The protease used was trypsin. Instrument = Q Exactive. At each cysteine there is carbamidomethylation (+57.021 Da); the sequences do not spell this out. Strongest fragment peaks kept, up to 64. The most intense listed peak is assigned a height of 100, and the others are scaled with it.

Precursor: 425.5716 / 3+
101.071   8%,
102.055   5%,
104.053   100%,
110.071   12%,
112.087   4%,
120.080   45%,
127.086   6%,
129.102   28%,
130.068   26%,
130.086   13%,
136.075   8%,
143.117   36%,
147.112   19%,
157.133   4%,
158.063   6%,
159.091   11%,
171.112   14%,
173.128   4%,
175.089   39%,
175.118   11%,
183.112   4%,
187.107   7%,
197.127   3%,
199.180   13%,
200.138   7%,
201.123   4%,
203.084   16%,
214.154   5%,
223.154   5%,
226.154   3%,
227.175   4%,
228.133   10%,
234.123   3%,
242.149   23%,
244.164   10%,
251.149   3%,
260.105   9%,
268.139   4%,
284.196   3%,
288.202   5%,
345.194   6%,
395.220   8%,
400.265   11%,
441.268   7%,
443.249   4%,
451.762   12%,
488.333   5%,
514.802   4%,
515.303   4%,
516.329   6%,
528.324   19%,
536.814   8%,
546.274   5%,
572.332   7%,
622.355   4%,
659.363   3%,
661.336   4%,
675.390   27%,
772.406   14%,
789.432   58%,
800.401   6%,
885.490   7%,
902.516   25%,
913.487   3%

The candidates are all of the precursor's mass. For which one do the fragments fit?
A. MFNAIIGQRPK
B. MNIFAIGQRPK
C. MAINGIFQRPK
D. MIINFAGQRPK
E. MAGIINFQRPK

E

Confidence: 99%
Peak labels:
147.112	y1
244.164	y2
400.265	y3
528.324	y4
675.390	y5
789.432	y6
395.220	y6++
902.516	y7
451.762	y7++
536.814	y9++
572.332	y10++
203.084	b2
260.105	b3
129.102	y1-H2O
130.086	y1-NH3
226.154	y2-H2O
772.406	y6-NH3
885.490	y7-NH3
443.249	y7-NH3++
175.089	a2
143.117	internal-GI-CO
171.112	internal-GI
199.180	internal-II-CO
200.138	internal-IN-CO
227.175	internal-II
228.133	internal-IN
242.149	internal-AGI
284.196	internal-GII
546.274	internal-NFQR
101.071	Q immonium
104.053	M immonium
112.087	R-NH3 immonium
120.080	F immonium